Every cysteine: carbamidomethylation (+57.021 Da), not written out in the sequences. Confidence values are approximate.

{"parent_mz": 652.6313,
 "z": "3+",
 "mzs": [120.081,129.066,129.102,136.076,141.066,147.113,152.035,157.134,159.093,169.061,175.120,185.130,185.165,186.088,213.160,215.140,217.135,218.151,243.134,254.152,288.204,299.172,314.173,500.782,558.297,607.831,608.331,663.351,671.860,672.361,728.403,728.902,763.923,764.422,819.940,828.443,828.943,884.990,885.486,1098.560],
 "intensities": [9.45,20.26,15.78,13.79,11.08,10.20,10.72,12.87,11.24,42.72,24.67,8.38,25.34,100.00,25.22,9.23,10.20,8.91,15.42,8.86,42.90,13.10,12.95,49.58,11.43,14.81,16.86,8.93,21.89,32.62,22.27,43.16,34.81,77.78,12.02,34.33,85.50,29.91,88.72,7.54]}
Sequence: VIIPFSGWCDGNSNM(ox)SR (possible)
Annotated peaks:
  120.08 imm(F)
  159.09 imm(W)
  175.12 y1
  185.17 a2
  213.16 b2

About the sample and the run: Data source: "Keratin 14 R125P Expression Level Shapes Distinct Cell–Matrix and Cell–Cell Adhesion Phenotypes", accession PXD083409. The analysed material came from Homo sapiens. Sample conditions: material: integrin adhesion complexes from keratinocytes; time: 72 h culture; extract: DTBP-crosslinked integrin adhesion complex isolation, in-gel trypsin digestion. Digestion was done with trypsin. These spectra were measured on Q Exactive HF.